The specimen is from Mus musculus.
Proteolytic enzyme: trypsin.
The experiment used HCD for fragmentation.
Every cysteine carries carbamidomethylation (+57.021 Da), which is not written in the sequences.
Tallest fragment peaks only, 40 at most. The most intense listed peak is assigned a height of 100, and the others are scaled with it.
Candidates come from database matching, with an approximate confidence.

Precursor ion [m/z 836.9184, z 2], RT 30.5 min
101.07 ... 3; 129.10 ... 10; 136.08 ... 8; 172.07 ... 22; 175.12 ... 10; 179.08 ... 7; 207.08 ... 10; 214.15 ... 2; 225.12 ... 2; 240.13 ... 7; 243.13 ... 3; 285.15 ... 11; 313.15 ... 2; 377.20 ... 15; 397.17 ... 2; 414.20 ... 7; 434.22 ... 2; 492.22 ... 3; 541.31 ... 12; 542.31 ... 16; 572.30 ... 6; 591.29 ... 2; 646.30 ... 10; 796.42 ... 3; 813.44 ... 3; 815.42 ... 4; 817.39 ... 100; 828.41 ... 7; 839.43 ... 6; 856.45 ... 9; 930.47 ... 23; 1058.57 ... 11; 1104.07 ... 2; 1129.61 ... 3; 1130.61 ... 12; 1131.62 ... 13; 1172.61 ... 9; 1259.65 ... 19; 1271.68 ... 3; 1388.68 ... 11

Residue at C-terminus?
Residue: arginine (R).

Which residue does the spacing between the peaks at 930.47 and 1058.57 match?
Observed 128.10, residue mass 128.09, matched to lysine (K).

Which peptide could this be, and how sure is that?
[Carbamyl]-QLESNKIPEVDMAR
Confidence: good, 85%
Next best: none close

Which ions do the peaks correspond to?
imm(Q) (101.07), b(1) (172.07), y(1) (175.12), int LE-H2O (225.12), int LE (243.13), b(2) (285.15), y(3) (377.20), b(3)-NH3 (397.17), b(3) (414.20), y(4) (492.22), y(5) (591.29), y(7) (817.39), parent-NH3++ (828.41), b(7)-NH3 (839.43), b(7) (856.45), y(8) (930.47), y(9) (1058.57), y(10) (1172.61), y(11) (1259.65), y(12) (1388.68)

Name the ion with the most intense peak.
Peak at m/z 817.39, assigned y(7): the last 7 residues (PEVDMAR), charge 1+.

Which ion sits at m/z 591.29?
Ion y(5) is the peak at m/z 591.29: the last 5 residues (VDMAR), charge 1+.

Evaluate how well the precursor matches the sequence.
The mass error is -1.7 ppm, as the calculated m/z is 836.9198.

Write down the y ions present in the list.
y1, y3, y4, y5, y7, y8, y9, y10, y11 and y12.